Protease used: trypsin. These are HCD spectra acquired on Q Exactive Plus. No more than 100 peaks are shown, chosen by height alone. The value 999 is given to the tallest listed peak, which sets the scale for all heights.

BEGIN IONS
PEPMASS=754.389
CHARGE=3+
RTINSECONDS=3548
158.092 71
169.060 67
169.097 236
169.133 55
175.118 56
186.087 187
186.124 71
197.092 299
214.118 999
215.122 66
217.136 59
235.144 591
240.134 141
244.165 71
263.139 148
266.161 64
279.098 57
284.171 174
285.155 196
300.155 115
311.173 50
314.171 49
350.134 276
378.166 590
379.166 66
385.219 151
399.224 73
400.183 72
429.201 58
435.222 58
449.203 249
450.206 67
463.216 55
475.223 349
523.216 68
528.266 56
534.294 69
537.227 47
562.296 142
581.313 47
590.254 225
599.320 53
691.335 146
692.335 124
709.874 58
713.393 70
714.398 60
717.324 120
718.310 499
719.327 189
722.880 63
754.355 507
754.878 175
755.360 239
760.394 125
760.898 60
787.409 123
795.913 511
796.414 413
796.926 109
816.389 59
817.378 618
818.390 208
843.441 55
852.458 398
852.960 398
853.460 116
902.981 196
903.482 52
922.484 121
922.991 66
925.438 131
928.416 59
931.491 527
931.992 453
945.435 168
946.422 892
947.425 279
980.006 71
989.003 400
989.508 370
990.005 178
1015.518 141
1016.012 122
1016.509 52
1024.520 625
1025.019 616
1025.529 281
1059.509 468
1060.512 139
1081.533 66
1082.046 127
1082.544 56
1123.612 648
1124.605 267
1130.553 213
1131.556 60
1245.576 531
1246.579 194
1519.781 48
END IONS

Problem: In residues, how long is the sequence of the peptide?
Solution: 23 residues.

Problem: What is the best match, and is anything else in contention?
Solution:
  VNADGTLATTGHPEALGSALTHK (near certain, 99%)

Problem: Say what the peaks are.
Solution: [(186.124, "a2+"), (197.092, "b2-NH3+"), (214.118, "b2+"), (215.122, "b2+ M+1"), (266.161, "y2-H2O+"), (284.171, "y2+"), (285.155, "b3+"), (314.171, "internal EAL"), (385.219, "y3+"), (400.183, "b4+"), (709.874, "y14++"), (713.393, "y7+"), (714.398, "y7+ M+1"), (760.394, "y15++"), (760.898, "y15++ M+1"), (787.409, "y16-NH3++"), (795.913, "y16++"), (796.414, "y16++ M+1"), (843.441, "y17-H2O++"), (852.458, "y17++"), (852.960, "y17++ M+1"), (853.460, "y17++ M+2"), (902.981, "y18++"), (903.482, "y18++ M+1"), (922.484, "y19-H2O++"), (922.991, "y19-H2O++ M+1"), (931.491, "y19++"), (931.992, "y19++ M+1"), (980.006, "y20-H2O++"), (989.003, "y20++"), (989.508, "y20++ M+1"), (990.005, "y20++ M+2"), (1015.518, "y21-H2O++"), (1016.012, "y21-H2O++ M+1"), (1016.509, "y21-H2O++ M+2"), (1024.520, "y21++"), (1025.019, "y21++ M+1"), (1025.529, "y21++ M+2"), (1081.533, "y22++"), (1123.612, "y11+"), (1519.781, "y15+")]

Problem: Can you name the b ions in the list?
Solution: b2, b3 and b4.

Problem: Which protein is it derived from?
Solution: Glutamate--cysteine ligase (gshA, Q8X900), residues 33 to 55.